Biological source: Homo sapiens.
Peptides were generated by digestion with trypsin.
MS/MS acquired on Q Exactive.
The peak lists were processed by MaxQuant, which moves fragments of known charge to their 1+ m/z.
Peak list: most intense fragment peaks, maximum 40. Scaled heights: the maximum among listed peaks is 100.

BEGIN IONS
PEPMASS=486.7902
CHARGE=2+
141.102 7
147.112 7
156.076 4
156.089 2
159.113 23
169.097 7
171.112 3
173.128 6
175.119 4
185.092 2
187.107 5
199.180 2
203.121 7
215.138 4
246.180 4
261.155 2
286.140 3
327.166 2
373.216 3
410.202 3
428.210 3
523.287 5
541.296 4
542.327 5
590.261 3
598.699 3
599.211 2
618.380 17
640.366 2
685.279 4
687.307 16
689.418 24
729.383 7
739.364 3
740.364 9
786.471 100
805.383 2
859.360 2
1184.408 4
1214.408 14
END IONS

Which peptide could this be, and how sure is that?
{"SVPAGTTIVK": "99%"}

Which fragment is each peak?
y1+ = 147.112; a2+ = 159.113; b2-H2O+ = 169.097; b2+ = 187.107; internal TI = 215.138; y2+ = 246.180; internal PAGT = 327.166; internal PAGTT = 428.210; internal PAGTTI = 541.296; y6+ = 618.380; y7+ = 689.418; y8+ = 786.471

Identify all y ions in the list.
y1, y2, y6, y7 and y8.